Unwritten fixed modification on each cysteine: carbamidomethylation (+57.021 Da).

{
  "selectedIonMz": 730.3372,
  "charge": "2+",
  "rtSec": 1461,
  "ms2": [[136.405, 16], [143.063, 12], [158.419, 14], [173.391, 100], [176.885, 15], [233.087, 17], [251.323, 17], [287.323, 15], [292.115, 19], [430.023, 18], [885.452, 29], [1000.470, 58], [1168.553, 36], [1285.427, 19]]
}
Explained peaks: y3 = 292.12; b8 = 885.45; b9 = 1000.47; b11 = 1168.55
Sequences that fit:
1) SGNELRVEDPATGD (possible, 60%)
Neutral mass: 1458.660 Da

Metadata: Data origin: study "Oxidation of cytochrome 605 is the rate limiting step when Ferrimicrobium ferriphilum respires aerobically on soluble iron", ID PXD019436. The sample was obtained from Ferrimicrobium acidiphilum DSM 19497. Proteins were proteolysed with trypsin. The peptide ions were fragmented by HCD; the mass spectrometer was Orbitrap Fusion.